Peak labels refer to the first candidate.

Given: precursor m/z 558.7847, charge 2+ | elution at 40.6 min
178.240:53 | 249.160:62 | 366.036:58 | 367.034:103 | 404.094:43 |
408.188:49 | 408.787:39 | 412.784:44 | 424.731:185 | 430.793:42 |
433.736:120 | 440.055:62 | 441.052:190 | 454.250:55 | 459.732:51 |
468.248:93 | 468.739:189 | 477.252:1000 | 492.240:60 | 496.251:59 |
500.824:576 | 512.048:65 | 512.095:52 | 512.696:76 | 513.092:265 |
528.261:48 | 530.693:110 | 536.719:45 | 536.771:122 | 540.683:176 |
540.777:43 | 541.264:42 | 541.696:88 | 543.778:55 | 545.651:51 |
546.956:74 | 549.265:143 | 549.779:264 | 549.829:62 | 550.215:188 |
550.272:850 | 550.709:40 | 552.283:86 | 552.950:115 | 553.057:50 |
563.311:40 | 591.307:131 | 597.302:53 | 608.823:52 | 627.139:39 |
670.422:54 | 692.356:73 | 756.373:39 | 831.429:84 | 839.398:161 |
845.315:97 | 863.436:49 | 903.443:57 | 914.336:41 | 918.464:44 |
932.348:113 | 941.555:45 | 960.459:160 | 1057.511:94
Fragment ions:
y6 756.373
y7 +F 903.443
y8 +G 960.459
b4 492.240
b5 +V 591.307
b6 +T 692.356
b7(2+) +R 424.731
b8(2+) +S 468.248
y3-NH3 408.188
b7-NH3 831.429
b8-NH3 918.464
b8-NH3(2+) 459.732
a5 563.311
parent-H2O(2+) 549.779
parent-NH3(2+) 550.272
Candidate: RGFMVTRSY [near certain, 99%]
Formula: C49H77N15O13S
Mass error: +0.2 ppm
Protein: Serpin H1 (SERPINH1, P50454)
Species: Homo sapiens
Observed mass: 1115.555 Da

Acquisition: The sample derives from Homo sapiens. Experimental condition: material: kidney tumor tissue; clinical group: clear cell renal cell carcinoma. No protease was added before measurement. Fragmentation was carried out by CID, with LTQ Orbitrap as the instrument.